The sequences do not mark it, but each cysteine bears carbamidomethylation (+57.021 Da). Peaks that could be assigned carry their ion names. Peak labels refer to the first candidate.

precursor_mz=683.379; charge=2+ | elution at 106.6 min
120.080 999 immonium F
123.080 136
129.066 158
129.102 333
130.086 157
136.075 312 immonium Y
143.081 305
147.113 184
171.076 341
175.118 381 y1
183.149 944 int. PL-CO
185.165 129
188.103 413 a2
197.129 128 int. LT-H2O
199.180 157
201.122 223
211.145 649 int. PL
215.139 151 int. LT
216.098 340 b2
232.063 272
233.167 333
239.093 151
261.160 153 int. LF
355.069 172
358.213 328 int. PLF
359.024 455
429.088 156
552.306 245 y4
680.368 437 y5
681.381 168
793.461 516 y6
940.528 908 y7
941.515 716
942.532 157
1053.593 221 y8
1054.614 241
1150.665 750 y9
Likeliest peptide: NTPLFLQYLTR
Confidence: 99%
Runners-up: none
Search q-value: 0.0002 | From protein: Cytosolic endo-beta-N-acetylglucosaminidase (Engase, A6HL61) | Position in protein: 237-247 | Protein's organism: Rattus norvegicus

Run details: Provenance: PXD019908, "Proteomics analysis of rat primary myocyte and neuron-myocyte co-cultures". Organism(s): Rattus norvegicus. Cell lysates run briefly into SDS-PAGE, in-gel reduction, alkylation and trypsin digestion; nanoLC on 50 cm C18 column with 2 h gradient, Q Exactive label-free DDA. Proteolysis was carried out with trypsin. Acquisition instrument: Q Exactive.